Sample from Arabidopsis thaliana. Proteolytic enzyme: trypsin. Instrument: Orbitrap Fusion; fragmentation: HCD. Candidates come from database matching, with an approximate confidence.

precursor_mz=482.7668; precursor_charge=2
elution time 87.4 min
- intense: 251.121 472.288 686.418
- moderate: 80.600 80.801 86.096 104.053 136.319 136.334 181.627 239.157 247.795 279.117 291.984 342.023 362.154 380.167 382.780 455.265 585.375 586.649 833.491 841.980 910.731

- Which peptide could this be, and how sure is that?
  MFTIPSLR
Confidence: 0.99

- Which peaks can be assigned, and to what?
  imm(L/I) (86.096) | imm(M) (104.053) | a(2) (251.121) | b(2) (279.117) | b(3)-H2O (362.154) | b(3) (380.167) | y(4)-NH3 (455.265) | y(4) (472.288) | y(5) (585.375) | y(6) (686.418) | y(7) (833.491)

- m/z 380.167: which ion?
  Peak m/z 380.167 -> b(3): the first 3 residues (MFT), charge 1+.

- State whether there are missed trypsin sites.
  No missed sites.

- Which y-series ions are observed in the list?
  y4, y5, y6 and y7.

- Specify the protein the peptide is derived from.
  Protein RESISTANCE TO PHYTOPHTHORA 1, chloroplastic (RPH1, Q9ZU82), residues 131 to 138.